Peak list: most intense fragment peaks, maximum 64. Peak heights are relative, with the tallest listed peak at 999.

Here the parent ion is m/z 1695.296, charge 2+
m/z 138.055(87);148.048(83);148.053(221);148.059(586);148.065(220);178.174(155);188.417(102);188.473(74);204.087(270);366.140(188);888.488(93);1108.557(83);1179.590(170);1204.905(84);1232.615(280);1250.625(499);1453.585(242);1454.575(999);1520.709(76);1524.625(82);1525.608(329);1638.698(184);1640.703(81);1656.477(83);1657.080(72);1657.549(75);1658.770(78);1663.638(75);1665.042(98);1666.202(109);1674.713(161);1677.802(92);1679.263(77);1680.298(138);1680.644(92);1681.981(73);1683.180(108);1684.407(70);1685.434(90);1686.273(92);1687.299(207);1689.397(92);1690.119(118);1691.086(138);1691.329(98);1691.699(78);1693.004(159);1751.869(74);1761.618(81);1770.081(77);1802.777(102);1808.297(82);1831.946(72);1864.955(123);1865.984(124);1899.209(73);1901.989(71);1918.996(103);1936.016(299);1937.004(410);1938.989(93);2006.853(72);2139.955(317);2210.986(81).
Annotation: y12 (1454.575) | b13 (1250.625) | b19 M+1 (1937.004) | y13 (1525.608) | y18 (2139.955) | b19 (1936.016) | b13-H2O (1232.615) | y14 (1638.698) | b12 (1179.590) | b18 (1864.955) | b19-NH3 (1918.996) | b9-H2O (888.488) | p-H2O++ (1686.273) | b11 (1108.557) | y19 (2210.986) | b17 (1751.869)
Matches:
1. YTIVVSATASDAAPLQYLAPYSGC(cam)SMGEYFR(cit)	uncertain
Observed mass: 3388.577 Da

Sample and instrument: Sample details: organism: Mus musculus; material: brain; treatment: sialidase. Peptides were generated by digestion with trypsin. Instrument used: Orbitrap Fusion Lumos. Fragmentation used: HCD.